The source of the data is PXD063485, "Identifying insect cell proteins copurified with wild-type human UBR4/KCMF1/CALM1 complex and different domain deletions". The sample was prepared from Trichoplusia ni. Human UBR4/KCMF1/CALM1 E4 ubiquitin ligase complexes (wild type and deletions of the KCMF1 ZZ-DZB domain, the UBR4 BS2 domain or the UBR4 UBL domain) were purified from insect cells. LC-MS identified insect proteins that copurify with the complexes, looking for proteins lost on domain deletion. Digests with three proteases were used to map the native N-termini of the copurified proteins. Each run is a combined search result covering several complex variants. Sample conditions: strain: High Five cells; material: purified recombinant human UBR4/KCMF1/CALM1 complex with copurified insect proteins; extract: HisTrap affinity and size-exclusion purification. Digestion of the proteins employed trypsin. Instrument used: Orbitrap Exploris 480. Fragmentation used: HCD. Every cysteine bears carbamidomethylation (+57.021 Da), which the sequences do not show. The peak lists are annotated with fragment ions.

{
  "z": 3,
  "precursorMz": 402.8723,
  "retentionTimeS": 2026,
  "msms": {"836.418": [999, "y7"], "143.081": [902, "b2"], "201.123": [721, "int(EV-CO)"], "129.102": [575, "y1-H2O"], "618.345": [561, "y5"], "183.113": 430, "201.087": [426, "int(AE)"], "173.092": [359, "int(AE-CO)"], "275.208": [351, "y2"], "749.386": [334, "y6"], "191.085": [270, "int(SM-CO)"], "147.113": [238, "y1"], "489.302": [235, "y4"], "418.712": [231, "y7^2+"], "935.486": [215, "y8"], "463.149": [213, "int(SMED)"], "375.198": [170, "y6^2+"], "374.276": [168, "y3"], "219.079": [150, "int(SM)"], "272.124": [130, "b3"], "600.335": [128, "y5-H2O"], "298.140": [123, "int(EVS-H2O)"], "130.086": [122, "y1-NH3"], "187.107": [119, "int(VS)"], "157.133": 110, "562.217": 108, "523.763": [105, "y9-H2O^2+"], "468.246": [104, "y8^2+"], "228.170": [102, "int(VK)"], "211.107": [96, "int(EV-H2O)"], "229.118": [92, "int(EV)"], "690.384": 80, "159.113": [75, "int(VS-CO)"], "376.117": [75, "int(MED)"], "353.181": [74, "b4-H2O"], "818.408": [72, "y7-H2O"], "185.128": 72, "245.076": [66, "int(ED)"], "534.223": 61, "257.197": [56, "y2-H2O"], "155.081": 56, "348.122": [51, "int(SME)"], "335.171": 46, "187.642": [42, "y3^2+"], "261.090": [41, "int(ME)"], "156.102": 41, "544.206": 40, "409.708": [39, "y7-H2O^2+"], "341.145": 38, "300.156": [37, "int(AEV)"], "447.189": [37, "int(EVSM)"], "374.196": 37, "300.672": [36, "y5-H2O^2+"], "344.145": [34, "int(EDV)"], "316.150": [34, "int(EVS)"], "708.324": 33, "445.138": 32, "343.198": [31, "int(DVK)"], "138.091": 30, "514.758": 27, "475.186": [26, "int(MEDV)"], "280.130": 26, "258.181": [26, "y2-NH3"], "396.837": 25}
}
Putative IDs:
1. AAEVSMEDVKK (near certain, 99%)
Modified residues: none
Intensity explained: 88%
Bonds covered: 9 of 10
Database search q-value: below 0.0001
Source protein: RuvB-like helicase (LOC113508933, A0A7E5X5W2)
Position in protein: 417-427
Taxon: Trichoplusia ni
Observed mass: 1205.595 Da
Stretches of unproven order: none